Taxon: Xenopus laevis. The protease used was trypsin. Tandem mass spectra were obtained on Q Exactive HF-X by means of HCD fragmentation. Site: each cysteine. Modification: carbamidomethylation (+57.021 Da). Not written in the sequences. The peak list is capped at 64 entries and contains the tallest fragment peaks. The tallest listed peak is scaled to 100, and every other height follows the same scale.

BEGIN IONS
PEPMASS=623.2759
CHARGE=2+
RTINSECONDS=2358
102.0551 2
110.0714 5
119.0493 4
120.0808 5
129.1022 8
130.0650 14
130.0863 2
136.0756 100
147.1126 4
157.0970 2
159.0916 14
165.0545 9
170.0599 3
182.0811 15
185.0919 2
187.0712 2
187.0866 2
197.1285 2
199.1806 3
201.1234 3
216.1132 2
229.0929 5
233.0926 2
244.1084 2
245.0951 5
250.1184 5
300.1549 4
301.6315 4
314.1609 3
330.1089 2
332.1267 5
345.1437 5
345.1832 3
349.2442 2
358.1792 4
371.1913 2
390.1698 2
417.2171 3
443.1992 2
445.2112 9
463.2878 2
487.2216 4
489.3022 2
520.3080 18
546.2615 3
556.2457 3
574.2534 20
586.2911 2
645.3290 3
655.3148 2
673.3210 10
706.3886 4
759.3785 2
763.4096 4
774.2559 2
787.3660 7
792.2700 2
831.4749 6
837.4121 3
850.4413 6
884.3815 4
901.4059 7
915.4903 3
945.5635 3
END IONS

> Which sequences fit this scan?
1. SPM[Oxidation]IEVNNYY, probability 0.95

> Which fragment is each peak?
136.0756,immonium Y
574.2534,b5
182.0811,y1
673.3210,b6
445.2112,b4
787.3660,b7
901.4059,b8
245.0951,PM[Oxidation] internal
332.1267,b3
345.1437,y2
229.0929,NN internal
487.2216,PM[Oxidation]IE internal
884.3815,b8-NH3
358.1792,PM[Oxidation]I internal
417.2171,a4
837.4121,b8-CH4SO
556.2457,b5-H2O
546.2615,a5
645.3290,a6
655.3148,b6-H2O
586.2911,PM[Oxidation]IEV internal
157.0970,a2
102.0551,immonium E
185.0919,b2
390.1698,M[Oxidation]IE internal

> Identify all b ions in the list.
b2, b3, b4, b5, b6, b7 and b8.